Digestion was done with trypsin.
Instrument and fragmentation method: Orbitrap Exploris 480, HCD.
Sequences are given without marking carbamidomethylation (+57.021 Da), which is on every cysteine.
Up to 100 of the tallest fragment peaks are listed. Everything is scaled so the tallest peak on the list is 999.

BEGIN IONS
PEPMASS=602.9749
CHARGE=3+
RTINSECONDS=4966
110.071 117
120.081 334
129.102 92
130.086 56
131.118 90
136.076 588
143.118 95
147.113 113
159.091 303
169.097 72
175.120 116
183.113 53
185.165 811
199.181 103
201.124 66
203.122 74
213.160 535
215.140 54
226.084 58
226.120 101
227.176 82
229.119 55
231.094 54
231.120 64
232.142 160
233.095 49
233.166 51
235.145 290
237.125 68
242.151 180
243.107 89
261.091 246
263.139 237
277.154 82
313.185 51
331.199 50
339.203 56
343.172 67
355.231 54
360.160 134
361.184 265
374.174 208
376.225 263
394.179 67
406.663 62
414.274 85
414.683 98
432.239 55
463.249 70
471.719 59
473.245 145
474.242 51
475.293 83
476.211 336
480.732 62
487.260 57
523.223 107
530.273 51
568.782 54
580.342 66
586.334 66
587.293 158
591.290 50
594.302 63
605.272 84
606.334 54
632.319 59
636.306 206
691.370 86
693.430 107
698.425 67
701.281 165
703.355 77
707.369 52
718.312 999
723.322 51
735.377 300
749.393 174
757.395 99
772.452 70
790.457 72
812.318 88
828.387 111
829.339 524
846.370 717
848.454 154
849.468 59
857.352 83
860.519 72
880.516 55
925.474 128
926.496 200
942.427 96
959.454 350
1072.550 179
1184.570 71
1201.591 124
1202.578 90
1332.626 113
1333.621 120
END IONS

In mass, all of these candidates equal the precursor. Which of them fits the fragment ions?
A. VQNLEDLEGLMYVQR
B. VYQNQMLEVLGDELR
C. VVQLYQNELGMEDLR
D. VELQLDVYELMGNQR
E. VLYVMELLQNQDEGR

E
Ion types: b and y; matched: 1 for A, 2 for B, 1 for C, 4 for D and 16 for E.

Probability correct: 0.99
Assigned peaks:
y1	175.120
y2	232.142
y3	361.184
y4	476.211
y6	718.312
y7	846.370
y8	959.454
y9	1072.550
y10	1201.591
y11	1332.626
b2	213.160
b3	376.225
b4	475.293
b5	606.334
b6	735.377
b7	848.454
y3-H2O	343.172
y6-NH3	701.281
y7-NH3	829.339
y7-H2O(2+)	414.683
y8-NH3	942.427
y8-NH3(2+)	471.719
y10-NH3	1184.570
a2	185.165
internal LL-CO	199.181
internal LL	227.176
internal ME-CO	233.095
internal YV-CO	235.145
internal LQ	242.151
internal QN	243.107
internal ME	261.091
internal YV	263.139
internal LY	277.154
internal VME	360.160
internal MEL	374.174
internal YVM	394.179
internal VMEL	473.245
internal MELL	487.260
internal YVME	523.223
imm(Y)	136.076
y11 M+1	1333.621